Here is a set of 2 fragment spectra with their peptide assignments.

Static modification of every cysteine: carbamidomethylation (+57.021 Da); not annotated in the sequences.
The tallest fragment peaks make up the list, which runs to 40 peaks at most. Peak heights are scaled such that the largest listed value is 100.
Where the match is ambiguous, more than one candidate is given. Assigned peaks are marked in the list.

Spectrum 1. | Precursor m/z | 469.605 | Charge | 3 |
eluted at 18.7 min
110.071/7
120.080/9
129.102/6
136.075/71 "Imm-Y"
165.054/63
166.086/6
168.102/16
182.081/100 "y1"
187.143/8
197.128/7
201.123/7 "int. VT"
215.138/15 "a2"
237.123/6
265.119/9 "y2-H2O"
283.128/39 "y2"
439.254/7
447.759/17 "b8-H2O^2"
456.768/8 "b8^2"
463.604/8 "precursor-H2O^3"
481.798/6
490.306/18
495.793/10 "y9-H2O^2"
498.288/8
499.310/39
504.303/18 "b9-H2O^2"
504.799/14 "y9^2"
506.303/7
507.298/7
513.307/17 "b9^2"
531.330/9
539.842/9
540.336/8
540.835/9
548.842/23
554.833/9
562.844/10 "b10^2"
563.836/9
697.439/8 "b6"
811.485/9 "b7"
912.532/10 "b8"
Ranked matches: {"ELRKGINTLVTY": 0.99}
Share of listed intensity explained: 55%; Bond coverage: 7 of 11; Protein match: Cytochrome c oxidase subunit 5A, mitochondrial (COX5A, P20674); Organism: Homo sapiens; Neutral mass: 1405.793 Da

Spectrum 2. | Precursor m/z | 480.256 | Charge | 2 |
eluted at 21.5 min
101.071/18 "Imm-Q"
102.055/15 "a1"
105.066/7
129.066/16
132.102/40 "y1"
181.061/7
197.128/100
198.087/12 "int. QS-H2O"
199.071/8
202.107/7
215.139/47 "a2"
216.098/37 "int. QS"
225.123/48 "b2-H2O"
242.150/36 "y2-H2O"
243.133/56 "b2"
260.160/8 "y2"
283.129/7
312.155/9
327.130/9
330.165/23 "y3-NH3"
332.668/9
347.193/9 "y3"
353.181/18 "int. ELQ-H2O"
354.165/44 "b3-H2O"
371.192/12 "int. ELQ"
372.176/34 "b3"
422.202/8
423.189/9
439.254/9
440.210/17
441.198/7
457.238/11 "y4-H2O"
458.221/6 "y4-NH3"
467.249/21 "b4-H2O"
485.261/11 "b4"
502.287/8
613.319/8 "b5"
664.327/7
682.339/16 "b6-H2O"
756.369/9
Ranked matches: {"EIELQSQL": 0.95}
Share of listed intensity explained: 68%; Bond coverage: 6 of 7; Neutral mass: 958.497 Da

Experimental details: Sample origin: Homo sapiens. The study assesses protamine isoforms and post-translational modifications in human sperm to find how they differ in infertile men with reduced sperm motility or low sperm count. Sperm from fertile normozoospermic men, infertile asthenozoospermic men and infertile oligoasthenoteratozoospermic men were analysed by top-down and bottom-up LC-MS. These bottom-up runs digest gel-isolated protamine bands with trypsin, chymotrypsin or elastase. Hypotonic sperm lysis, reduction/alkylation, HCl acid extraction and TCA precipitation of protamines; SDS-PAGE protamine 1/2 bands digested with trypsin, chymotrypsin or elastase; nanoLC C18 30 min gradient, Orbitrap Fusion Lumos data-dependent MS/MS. Protease used: chymotrypsin. The instrument used was Orbitrap Fusion Lumos.